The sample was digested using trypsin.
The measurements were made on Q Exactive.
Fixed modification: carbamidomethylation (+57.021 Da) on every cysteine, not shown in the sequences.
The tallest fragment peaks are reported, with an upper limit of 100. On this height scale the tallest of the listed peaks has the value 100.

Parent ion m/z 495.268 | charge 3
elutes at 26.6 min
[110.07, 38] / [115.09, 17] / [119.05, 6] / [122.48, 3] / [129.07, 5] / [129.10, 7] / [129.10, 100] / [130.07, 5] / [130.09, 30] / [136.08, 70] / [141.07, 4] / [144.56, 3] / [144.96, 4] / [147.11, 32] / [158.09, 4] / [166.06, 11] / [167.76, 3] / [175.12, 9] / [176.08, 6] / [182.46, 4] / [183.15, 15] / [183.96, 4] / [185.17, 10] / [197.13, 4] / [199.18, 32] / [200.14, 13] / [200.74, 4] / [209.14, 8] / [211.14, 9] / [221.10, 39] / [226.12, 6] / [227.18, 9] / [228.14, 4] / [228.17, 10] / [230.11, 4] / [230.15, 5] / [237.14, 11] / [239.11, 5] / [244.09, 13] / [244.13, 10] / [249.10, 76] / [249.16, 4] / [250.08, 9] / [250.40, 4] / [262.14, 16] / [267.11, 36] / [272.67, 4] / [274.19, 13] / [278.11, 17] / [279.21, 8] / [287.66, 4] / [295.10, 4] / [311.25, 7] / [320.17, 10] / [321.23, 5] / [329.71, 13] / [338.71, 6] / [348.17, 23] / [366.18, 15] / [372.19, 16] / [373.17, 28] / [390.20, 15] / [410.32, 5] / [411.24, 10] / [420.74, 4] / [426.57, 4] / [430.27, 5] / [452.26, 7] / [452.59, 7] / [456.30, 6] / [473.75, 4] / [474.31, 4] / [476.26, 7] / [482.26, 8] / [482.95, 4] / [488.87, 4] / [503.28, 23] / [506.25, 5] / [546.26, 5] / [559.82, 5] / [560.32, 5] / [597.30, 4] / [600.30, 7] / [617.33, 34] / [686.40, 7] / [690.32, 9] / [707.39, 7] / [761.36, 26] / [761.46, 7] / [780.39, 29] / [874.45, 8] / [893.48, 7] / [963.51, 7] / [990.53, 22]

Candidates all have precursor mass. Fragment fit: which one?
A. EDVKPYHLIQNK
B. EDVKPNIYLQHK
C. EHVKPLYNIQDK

EHVKPLYNIQDK, labeled C. b and y ions with a match: 1 for A, 1 for B and 11 for C.

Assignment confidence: 0.99
Ions assigned: 110.07 = H immonium; 129.10 = y1-18; 130.09 = y1-17; 136.08 = Y immonium; 147.11 = y1; 183.15 = int(PL-28); 200.14 = int(NI-28); 209.14 = int(HV-28); 211.14 = int(PL); 228.14 = int(NI); 228.17 = int(VK); 237.14 = int(HV); 239.11 = a2; 244.09 = int(QD); 244.13 = y2-18; 249.10 = b2-18; 262.14 = y2; 267.11 = b2; 278.11 = int(YN); 348.17 = b3-18; 366.18 = b3; 372.19 = y3-18; 373.17 = y3-17; 390.20 = y3; 452.26 = y11(3+); 452.59 = y11(3+)+i; 476.26 = b4-18; 482.26 = b8-18(2+); 503.28 = y4; 559.82 = y9(2+); 560.32 = y9(2+)+i; 600.30 = y5-17; 617.33 = y5; 686.40 = b6-18; 780.39 = y6; 893.48 = y7; 963.51 = b8-18; 990.53 = y8